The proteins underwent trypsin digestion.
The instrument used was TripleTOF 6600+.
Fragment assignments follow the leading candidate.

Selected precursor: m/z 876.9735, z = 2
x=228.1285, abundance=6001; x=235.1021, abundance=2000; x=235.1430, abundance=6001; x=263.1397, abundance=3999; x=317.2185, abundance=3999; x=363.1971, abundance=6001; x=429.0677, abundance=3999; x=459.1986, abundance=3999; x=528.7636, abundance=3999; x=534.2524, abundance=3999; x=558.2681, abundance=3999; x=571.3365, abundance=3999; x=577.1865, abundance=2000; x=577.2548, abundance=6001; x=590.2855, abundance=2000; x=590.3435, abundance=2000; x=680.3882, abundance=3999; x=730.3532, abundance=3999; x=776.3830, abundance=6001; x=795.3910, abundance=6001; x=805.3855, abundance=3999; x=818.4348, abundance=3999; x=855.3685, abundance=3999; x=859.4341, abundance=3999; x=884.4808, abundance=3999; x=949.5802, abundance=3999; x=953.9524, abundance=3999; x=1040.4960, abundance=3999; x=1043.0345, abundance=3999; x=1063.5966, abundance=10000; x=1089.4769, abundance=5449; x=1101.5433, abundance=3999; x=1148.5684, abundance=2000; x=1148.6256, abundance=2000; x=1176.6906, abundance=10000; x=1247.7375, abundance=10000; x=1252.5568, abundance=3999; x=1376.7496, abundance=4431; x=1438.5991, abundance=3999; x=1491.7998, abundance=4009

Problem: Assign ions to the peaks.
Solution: 317.2185 [y3+ +AVK], 1063.5966 [y9+], 1176.6906 [y10+ +L], 1247.7375 [y11+ +A], 1376.7496 [y12+ +E], 263.1397 [b2+ +VY], 577.2548 [b5+ +NEA], 805.3855 [b7+ +LD], 818.4348 [y14-H2O++], 235.1430 [a2+]

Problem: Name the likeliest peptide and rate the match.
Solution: VYNEALDYLLELAVK
Conf.: 90%
Other contenders: VYNEAIDYLLELAVK [10%]

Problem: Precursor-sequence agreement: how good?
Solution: From the calculated m/z, 876.9746, an error of -1.2 ppm follows.

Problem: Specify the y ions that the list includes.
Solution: y3, y9, y10, y11 and y12.

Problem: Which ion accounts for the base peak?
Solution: The peak at m/z 1063.5966 is the ion y9+, which here means the last 9 residues (DYLLELAVK), charge 1+.